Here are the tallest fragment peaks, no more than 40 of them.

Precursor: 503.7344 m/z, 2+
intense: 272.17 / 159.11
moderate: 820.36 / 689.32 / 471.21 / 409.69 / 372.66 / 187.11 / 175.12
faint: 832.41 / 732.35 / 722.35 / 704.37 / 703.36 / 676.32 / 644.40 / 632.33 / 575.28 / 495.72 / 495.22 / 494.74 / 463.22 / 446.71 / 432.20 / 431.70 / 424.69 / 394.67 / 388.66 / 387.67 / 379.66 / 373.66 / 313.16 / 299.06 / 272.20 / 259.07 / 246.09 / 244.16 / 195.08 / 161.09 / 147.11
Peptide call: SVMNTSDPR
Estimated probability: 99%
Other candidates: none
Backbone bonds with an ion: 5 of 8
Neutral mass: 1005.454 Da
Order not fixed by the main ion series: S1-V2, T5-D7
Labelled peaks: a2 (159.11); y1 (175.12); b2 (187.11); internal MN (246.09); y2 (272.17); parent-NH3^2 (495.22); y5 (575.28); y6 (689.32); y7 (820.36)

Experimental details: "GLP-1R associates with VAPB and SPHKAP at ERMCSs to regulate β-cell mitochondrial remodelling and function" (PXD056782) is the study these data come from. The biological material was derived from Rattus norvegicus. Protein digestion was performed with trypsin. These are HCD spectra acquired on Q Exactive.